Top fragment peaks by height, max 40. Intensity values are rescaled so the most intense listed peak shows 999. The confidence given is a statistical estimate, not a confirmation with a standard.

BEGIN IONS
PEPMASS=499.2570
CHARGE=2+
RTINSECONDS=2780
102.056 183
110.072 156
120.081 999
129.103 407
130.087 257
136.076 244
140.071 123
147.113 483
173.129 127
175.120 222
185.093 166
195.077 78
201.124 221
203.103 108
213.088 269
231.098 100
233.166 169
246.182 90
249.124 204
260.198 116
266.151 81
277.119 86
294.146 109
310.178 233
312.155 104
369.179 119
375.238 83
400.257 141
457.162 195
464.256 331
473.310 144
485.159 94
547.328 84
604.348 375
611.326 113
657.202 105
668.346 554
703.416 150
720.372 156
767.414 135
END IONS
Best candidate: ETVGFGM[Oxidation]LK
How sure: 99%
Modified residues: oxidation on M7
Molecular formula: C44H72N10O14S
Theoretical neutral mass: 996.4950 Da
Precursor mass error: +4.4 ppm
Matched intensity: 66%
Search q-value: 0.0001
From protein: Ragulator complex protein LAMTOR2 (LAMTOR2, Q9Y2Q5)
Taxon: Homo sapiens
Measured neutral mass: 996.499 Da
Order not fixed by the main ion series: E1-T2, G6-M7
Interpreted peaks: 102.056 (a1+), 120.081 (imm F), 129.103 (y1-H2O+), 130.087 (y1-NH3+), 147.113 (y1+), 173.129 (int. TV-CO), 201.124 (int. TV), 203.103 (a2+), 213.088 (b2-H2O+), 231.098 (b2+), 260.198 (y2+), 312.155 (b3-H2O+), 369.179 (b4-H2O+), 400.257 (y4-CH4SO+), 464.256 (y4+), 547.328 (y5-CH4SO+), 604.348 (y6-CH4SO+), 611.326 (y5+), 668.346 (y6+), 703.416 (y7-CH4SO+), 767.414 (y7+)

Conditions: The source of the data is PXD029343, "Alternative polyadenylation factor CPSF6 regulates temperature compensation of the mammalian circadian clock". The sample material stems from Homo sapiens. Sample conditions: strain: U-2 OS; material: cells. The digestion used trypsin. Instrument: Q Exactive HF, HCD.